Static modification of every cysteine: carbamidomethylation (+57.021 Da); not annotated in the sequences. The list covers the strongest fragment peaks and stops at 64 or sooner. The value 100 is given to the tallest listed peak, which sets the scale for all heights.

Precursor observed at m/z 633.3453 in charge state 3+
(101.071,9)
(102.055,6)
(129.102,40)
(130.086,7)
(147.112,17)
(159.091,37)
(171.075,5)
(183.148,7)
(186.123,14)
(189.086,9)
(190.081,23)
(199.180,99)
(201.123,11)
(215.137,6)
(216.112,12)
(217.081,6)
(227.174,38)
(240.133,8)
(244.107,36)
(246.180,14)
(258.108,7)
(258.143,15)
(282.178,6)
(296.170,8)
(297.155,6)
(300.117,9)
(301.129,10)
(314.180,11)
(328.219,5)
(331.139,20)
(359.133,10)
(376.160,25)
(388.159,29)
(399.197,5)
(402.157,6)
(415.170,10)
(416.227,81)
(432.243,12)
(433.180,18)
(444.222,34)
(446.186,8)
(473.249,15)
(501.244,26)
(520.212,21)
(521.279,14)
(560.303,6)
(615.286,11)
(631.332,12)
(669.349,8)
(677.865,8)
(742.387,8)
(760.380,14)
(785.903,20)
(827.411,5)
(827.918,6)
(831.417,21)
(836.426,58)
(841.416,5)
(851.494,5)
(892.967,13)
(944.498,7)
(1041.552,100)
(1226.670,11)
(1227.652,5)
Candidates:
1. LLTSEQGKPLAEAQGEVK | 99%
Mods: none
Monoisotopic mass: 1897.0157 Da
Mass error: -0.8 ppm
Bonds covered: 15 of 17
Source protein: Succinate-semialdehyde dehydrogenase (LOC116301406, A0A6P8IHX6)
Residues: 101-118
Measured neutral mass: 1897.014 Da
Residues the ladder does not order: G7-K8, G15-E16
Ion assignments: [(1041.552, "y10"), (199.180, "a2"), (836.426, "y16²⁺"), (129.102, "y1-H2O"), (227.174, "b2"), (831.417, "y8"), (785.903, "y15²⁺"), (147.112, "y1"), (246.180, "y2"), (760.380, "y7"), (521.279, "y10²⁺"), (186.123, "internal GK"), (892.967, "y17²⁺"), (631.332, "y6"), (432.243, "y4"), (1226.670, "y12"), (314.180, "internal QGK"), (101.071, "immonium Q"), (189.086, "internal TS"), (742.387, "y14²⁺"), (669.349, "y13-NH3²⁺"), (677.865, "y13²⁺"), (446.186, "internal TSEQ"), (944.498, "y9"), (258.108, "internal EQ"), (130.086, "y1-NH3"), (827.918, "y16-NH3²⁺"), (560.303, "y5"), (217.081, "internal SE"), (102.055, "immonium E"), (402.157, "internal SEQG"), (282.178, "internal PLA"), (215.137, "internal LT"), (171.075, "internal TS-H2O"), (328.219, "b3")]

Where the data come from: Sample source (organism): Actinia fragacea. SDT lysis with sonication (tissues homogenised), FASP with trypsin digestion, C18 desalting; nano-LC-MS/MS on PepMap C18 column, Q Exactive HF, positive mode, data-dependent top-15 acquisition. The digestion used trypsin. The experiment used Q Exactive HF as its mass spectrometer.